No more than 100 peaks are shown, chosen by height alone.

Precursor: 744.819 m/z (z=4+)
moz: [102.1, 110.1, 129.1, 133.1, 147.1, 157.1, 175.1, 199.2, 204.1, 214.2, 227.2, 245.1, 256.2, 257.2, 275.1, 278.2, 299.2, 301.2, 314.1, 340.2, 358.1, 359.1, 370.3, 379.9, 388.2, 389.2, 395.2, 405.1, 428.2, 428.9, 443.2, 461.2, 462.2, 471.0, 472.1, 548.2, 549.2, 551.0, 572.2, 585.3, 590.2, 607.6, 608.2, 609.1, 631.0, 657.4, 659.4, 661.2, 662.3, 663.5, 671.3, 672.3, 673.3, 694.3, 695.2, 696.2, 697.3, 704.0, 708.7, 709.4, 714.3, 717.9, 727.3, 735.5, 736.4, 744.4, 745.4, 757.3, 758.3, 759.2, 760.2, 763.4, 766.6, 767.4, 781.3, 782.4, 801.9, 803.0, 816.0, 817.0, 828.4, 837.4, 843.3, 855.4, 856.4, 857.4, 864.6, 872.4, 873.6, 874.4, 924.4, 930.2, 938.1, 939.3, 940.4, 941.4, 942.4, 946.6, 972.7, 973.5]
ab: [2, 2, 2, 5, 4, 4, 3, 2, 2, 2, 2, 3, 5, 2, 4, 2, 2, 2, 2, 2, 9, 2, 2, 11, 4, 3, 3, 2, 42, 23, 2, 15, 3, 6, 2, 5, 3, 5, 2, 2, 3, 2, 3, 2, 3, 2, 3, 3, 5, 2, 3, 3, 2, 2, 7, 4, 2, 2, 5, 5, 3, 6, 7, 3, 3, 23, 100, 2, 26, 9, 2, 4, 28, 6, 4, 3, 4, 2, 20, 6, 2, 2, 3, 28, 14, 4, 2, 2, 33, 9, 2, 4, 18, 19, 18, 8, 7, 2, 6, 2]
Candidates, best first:
#1 GYHLNEEGTRC[Carbamidomethyl]VDVDEC[Carbamidomethyl]SPPAEPC[Carbamidomethyl]GK | secure
PTMs: carbamidomethylation on C11, carbamidomethylation on C17 and carbamidomethylation on C24
Molecular formula: C121H186N36O46S3
Bonds covered: 17 of 25
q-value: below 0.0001
Protein match: Fibulin-1 (Fbln1, Q08879)
Order taken from the database: G1-H3, L4-N5, G8-V12, P23-C24
What each peak is:
| m/z | ion |
|---|---|
| 147.1 | y(1) |
| 204.1 | y(2) |
| 461.2 | y(4) |
| 590.2 | y(5) |
| 661.2 | y(6) |
| 758.3 | y(7) |
| 379.9 | y(7)++ |
| 855.4 | y(8) |
| 428.2 | y(8)++ |
| 942.4 | y(9) |
| 358.1 | b(3) |
| 585.3 | b(5) |
| 714.3 | b(6) |
| 843.3 | b(7) |
| 708.7 | b(12)++ |
| 766.6 | b(13)++ |
| 816.0 | b(14)++ |
| 873.6 | b(15)++ |
| 938.1 | b(16)++ |
| 129.1 | y(1)-H2O |
| 572.2 | y(5)-H2O |
| 837.4 | y(8)-H2O |
| 924.4 | y(9)-H2O |
| 110.1 | Imm-H |
| 359.1 | b(3) isotope |
| 462.2 | y(4) isotope |
| 759.2 | y(7) isotope |
| 856.4 | y(8) isotope |

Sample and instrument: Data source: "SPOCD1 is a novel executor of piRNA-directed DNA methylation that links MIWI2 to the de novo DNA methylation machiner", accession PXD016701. Sample origin: Mus musculus. E16.5 foetal testes (50 per replicate) lysed hypotonically, benzonase-treated, anti-HA magnetic bead IP, Rapigest elution, trypsin digestion, STAGE-tip desalting; nanoLC (50 cm EasySpray) on Orbitrap Fusion Lumos, label-free DDA. Sample details: material: foetal testis; time: embryonic day 16.5; genotype: wild type; treatment: benzonase; extract: anti-HA immunoprecipitation. For digestion, trypsin was used. How were the spectra acquired? On Orbitrap Fusion Lumos, using HCD. Fragment masses are of low resolution, good to about 0.5 m/z.